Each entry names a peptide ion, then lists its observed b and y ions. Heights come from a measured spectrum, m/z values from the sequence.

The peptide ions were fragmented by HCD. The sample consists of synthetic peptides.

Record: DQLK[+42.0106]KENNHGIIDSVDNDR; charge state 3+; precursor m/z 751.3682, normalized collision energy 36
175.119 42 y(1)
244.093 100 b(2)
290.146 6 y(2)
357.177 17 b(3)
404.189 52 y(3)
519.216 12 y(4)
523.759 1 y(9)^2+
527.282 7 b(4)
575.286 8 b(9)^2+
603.797 19 b(10)^2+
618.284 7 y(5)
620.799 10 y(11)^2+
655.377 1 b(5)
660.339 4 b(11)^2+
705.316 66 y(6)
734.842 4 y(13)^2+
774.394 2 b(13)^2+
784.420 5 b(6)
799.364 5 y(14)^2+
820.343 49 y(7)
863.411 14 y(15)^2+
898.463 4 b(7)
933.427 61 y(8)
948.464 10 y(16)^2+
1005.006 5 y(17)^2+
1012.506 6 b(8)
1046.511 22 y(9)
1103.533 65 y(10)
1240.592 8 y(11)
1354.635 1 y(12)

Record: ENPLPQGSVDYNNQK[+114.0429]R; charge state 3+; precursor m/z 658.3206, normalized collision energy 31
175.119 5 y(1)
244.093 19 b(2)
341.146 6 b(3)
387.204 1 y(5)^2+
417.257 4 y(2)
454.230 3 b(4)
468.736 2 y(6)^2+
526.249 1 y(7)^2+
545.315 3 y(3)
647.810 3 y(10)^2+
659.358 7 y(4)
711.840 3 y(11)^2+
760.366 100 y(12)^2+
773.401 10 y(5)
816.908 4 y(13)^2+
865.434 8 y(14)^2+
936.465 9 y(6)
1051.492 10 y(7)
1150.560 3 y(8)
1237.592 2 y(9)
1294.613 10 y(10)
1519.725 2 y(12)

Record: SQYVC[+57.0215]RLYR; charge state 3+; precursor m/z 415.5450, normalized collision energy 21
216.098 13 b(2)
384.203 3 y(5)^2+
433.737 11 y(6)^2+
515.269 100 y(7)^2+
579.298 5 y(8)^2+

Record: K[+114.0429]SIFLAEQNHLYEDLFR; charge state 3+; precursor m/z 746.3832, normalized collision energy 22
175.119 5 y(1)
330.177 22 b(2)
435.271 14 y(3)
443.261 30 b(3)
546.777 8 y(8)^2+
590.330 11 b(4)
641.831 12 b(10)^2+
667.828 6 y(10)^2+
679.341 6 y(5)
698.373 14 b(11)^2+
703.414 19 b(5)
732.349 14 y(11)^2+
767.868 33 y(12)^2+
774.451 7 b(6)
779.904 5 b(12)^2+
824.410 39 y(13)^2+
842.404 18 y(6)
844.426 4 b(13)^2+
897.944 100 y(14)^2+
901.939 10 b(14)^2+
954.486 92 y(15)^2+
955.488 56 y(7)
998.002 31 y(16)^2+
1032.015 4 b(16)^2+
1092.547 4 y(8)

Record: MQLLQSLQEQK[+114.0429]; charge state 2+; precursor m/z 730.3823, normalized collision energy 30
260.106 100 b(2)
261.156 34 y(1)
373.190 65 b(3)
389.214 18 y(2)
486.274 12 b(4)
518.257 11 y(3)
614.333 6 b(5)
646.315 9 y(4)
664.862 2 y(10)^2+
701.365 15 b(6)
759.400 10 y(5)
814.449 3 b(7)
846.432 27 y(6)
974.490 27 y(7)
1071.550 4 b(9)
1087.574 26 y(8)
1200.658 19 y(9)

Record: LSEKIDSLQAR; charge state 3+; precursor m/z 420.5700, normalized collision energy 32
175.119 18 y(1)
201.123 18 b(2)
246.156 17 y(2)
345.182 9 y(6)^2+
374.215 47 y(3)
458.261 23 b(4)
465.772 30 y(8)^2+
487.299 14 y(4)
571.345 5 b(5)
573.809 19 y(10)^2+
574.331 61 y(5)
689.358 100 y(6)
773.404 6 b(7)
802.442 90 y(7)
930.537 14 y(8)

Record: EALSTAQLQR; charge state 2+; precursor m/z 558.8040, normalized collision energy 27
175.119 11 y(1)
201.087 48 b(2)
303.178 15 y(2)
308.182 1 y(5)^2+
314.171 10 b(3)
358.706 4 y(6)^2+
401.203 3 b(4)
402.222 5 y(7)^2+
416.262 19 y(3)
458.764 9 y(8)^2+
544.320 31 y(4)
573.288 1 b(6)
615.357 55 y(5)
716.405 57 y(6)
803.437 100 y(7)
916.521 29 y(8)
987.558 1 y(9)

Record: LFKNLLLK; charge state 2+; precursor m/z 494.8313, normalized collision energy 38
147.113 100 y(1)
260.197 54 y(2)
261.160 8 b(2)
364.755 9 y(6)^2+
373.281 22 y(3)
389.255 5 b(3)
438.289 16 y(7)^2+
486.365 19 y(4)
503.298 30 b(4)
600.408 61 y(5)
616.382 41 b(5)
728.503 75 y(6)
875.571 36 y(7)

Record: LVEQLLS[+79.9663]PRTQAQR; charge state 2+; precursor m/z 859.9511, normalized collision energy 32
175.119 58 y(1)
213.160 23 b(2)
342.202 15 b(3)
374.215 13 y(3)
428.741 100 y(7)^2+
470.261 27 b(4)
502.273 7 y(4)
583.345 21 b(5)
603.321 18 y(5)
759.422 26 y(6)
856.475 83 y(7)
1023.473 14 y(8)
1116.581 11 b(9)